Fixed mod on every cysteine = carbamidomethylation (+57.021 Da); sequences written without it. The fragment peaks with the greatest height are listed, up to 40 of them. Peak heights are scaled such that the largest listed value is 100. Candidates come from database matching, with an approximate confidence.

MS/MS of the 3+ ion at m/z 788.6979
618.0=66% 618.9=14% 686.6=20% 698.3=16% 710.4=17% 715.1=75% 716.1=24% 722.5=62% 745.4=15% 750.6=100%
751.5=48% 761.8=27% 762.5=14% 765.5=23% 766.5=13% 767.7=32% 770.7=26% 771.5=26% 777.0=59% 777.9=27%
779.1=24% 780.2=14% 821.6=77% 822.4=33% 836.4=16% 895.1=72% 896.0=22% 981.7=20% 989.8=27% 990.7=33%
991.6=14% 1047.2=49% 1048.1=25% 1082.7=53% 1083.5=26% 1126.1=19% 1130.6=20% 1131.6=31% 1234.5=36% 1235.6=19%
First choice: LSANW(kyn)M(ox)AAAGHPGEDAGLYDAVK [fairly confident]
PTMs: oxidation to kynurenine on W5 and oxidation on M6
Monoisotopic mass: 2363.0852 Da
Mass error: -5.6 ppm
Cleavages seen: 12 of 22
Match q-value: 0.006
Observed mass: 2363.072 Da
Peak assignments:
y_7	765.5
y_8	836.4
y_12	1234.5
y_12 2+	618.0
y_13 2+	686.6
y_14 2+	715.1
y_15 2+	750.6
y_17 2+	821.6
y_18 2+	895.1
y_19 2+	989.8
y_20 2+	1047.2
y_21 2+	1082.7
y_22 2+	1126.1
b_11	1130.6
b_14-H2O 2+ or y_20 3+	698.3
y_7 iso1	766.5
y_12 iso1	1235.6

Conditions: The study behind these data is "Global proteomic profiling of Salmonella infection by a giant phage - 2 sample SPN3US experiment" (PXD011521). Digestion was done with trypsin. Spectra were acquired on LTQ Orbitrap Velos. Low-resolution MS/MS; allow 0.5 m/z on fragment masses.